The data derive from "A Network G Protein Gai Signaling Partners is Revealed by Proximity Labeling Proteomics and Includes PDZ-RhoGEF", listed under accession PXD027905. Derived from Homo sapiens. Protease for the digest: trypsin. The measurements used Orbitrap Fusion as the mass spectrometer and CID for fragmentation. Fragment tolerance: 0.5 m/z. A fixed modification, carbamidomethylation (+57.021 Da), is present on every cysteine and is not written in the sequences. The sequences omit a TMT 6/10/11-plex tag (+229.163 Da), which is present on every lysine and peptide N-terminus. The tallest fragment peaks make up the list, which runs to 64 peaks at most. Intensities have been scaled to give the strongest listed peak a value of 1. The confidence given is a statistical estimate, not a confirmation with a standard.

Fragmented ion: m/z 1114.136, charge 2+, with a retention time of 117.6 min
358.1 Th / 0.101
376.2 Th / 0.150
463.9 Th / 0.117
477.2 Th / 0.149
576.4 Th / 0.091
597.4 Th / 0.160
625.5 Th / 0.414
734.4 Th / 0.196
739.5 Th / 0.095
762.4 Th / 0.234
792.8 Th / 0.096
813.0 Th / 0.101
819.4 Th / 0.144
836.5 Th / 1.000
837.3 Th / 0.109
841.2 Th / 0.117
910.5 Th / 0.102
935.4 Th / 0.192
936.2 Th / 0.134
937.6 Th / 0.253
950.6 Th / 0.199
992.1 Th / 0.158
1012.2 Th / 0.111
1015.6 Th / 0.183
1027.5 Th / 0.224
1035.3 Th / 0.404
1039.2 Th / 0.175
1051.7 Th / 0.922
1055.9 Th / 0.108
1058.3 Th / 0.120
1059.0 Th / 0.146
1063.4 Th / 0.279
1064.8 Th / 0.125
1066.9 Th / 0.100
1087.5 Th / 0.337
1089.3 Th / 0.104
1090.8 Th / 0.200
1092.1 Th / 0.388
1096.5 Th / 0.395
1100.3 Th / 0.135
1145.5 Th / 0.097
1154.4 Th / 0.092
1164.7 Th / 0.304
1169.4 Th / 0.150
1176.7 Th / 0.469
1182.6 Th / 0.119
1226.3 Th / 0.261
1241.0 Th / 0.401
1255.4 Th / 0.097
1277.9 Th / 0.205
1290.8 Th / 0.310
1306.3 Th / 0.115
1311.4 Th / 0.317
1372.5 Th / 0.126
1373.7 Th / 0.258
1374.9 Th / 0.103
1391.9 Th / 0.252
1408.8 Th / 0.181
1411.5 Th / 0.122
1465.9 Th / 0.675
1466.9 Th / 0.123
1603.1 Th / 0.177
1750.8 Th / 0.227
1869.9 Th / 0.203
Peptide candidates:
1. QGPLHGMLINTPYVTK (confidence 99%)
Modified residues: only the fixed ones | Formula: C96[13C]8H169N23[15N]2O26S | Matched intensity: 54% | Backbone bonds with an ion: 13 of 15 | Observed mass: 2226.257 Da | Order taken from the database: G2-L4
Explained peaks: 376.2 y1; 477.2 y2; 576.4 y3; 739.5 y4; 836.5 y5; 937.6 y6; 1051.7 y7; 1164.7 y8; 1277.9 y9; 1408.8 y10; 1465.9 y11; 1603.1 y12; 1869.9 y15; 358.1 b1; 625.5 b4; 762.4 b5; 819.4 b6; 950.6 b7; 1176.7 b9; 1290.8 b10; 1391.9 b11; 1750.8 b14; 1373.7 b11-H2O; 597.4 a4; 734.4 a5; 1374.9 b11-H2O isotope; 1466.9 y11 isotope